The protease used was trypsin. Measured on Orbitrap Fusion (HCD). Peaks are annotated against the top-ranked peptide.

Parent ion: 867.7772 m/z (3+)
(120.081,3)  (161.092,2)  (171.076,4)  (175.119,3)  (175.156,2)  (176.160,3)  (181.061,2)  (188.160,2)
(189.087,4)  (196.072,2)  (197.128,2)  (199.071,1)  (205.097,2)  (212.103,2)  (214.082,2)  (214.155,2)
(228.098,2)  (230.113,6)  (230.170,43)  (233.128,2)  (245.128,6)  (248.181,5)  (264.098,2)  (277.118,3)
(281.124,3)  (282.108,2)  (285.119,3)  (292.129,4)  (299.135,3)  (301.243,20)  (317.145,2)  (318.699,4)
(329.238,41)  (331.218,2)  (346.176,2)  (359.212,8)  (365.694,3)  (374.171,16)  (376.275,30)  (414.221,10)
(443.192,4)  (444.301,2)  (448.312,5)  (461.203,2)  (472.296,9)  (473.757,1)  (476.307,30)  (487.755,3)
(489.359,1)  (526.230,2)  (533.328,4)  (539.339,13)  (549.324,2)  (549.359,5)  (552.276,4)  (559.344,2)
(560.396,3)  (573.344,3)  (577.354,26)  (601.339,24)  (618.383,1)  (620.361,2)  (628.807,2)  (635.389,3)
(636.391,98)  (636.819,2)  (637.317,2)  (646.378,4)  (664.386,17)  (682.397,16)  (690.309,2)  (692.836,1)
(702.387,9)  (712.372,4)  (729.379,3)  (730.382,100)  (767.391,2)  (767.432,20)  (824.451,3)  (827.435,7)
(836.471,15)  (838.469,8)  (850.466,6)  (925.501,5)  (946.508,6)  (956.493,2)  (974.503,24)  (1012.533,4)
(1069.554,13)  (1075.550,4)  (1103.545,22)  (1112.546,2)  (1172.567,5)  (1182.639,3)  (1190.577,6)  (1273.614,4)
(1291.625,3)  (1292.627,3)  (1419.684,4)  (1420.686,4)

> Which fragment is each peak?
| m/z | ion |
|---|---|
| 120.081 | imm(F) |
| 161.092 | internal-ST-CO |
| 171.076 | internal-ST-H2O |
| 189.087 | internal-ST |
| 212.103 | internal-TQ-H2O |
| 230.113 | internal-TQ |
| 230.170 | cleaved tag |
| 245.128 | internal-PF |
| 277.118 | internal-FE |
| 299.135 | internal-STQ-H2O |
| 317.145 | internal-STQ |
| 318.699 | y3++ |
| 331.218 | a1 |
| 359.212 | b1 |
| 374.171 | internal-EPF |
| 376.275 | y1 |
| 444.301 | a2 |
| 461.203 | internal-PFES |
| 472.296 | b2 |
| 539.339 | y2 |
| 573.344 | a3 |
| 601.339 | b3 |
| 618.383 | y3-H2O |
| 636.391 | y3 |
| 690.309 | internal-PFESTQ |
| 702.387 | a4 |
| 712.372 | b4-H2O |
| 730.382 | b4 |
| 767.432 | y4 |
| 827.435 | b5 |
| 838.469 | y5 |
| 925.501 | y6 |
| 946.508 | a6 |
| 956.493 | b6-H2O |
| 974.503 | b6 |
| 1012.533 | y7 |
| 1069.554 | y8 |
| 1075.550 | a7 |
| 1103.545 | b7 |
| 1172.567 | b8-H2O |
| 1182.639 | y9 |
| 1190.577 | b8 |
| 1273.614 | b9-H2O |
| 1291.625 | b9 |
| 1292.627 | b9 isotope |
| 1419.684 | b10 |
| 1420.686 | b10 isotope |

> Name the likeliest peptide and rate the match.
(tmt)-ELEEPFESTQIGSSAMPYK(tmt) (99%)